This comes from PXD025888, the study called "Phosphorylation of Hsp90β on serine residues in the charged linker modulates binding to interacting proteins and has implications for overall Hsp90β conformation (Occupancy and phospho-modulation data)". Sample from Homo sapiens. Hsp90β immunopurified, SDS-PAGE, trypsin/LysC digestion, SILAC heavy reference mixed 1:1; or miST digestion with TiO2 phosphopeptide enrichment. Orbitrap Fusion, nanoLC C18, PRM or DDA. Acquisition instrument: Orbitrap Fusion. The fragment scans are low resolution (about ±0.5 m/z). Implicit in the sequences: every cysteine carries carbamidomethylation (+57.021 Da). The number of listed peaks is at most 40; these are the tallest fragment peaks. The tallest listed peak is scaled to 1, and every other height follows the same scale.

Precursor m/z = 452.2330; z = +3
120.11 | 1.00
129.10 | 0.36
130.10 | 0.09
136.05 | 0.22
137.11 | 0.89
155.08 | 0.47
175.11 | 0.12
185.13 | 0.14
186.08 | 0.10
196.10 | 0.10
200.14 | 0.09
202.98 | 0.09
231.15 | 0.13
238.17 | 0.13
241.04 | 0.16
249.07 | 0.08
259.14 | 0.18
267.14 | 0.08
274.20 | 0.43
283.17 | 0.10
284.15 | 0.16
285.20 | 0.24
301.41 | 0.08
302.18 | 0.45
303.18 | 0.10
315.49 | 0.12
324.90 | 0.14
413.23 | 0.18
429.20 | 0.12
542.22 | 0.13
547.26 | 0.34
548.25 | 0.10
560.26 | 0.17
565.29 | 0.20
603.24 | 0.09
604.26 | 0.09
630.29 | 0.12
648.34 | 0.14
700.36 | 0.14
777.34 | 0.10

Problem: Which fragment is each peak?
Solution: y1 155.08, y2 302.18, y4 560.26, b4 565.29, b4++ 283.17, y1-H2O 137.11, y2-H2O 284.15, y3-H2O 413.23, y4-H2O 542.22, b4-H2O 547.26, b5-H2O 648.34, b5-H2O++ 324.90, b6-H2O 777.34, b2-H2O or y2-NH3 285.20, immonium F 120.11, b4-H2O isotope 548.25

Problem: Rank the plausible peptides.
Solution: K[Label:13C(6)15N(2)]R[Label:13C(6)15N(4)]FDTEEEFK[Label:13C(6)15N(2)]
Probability: 99%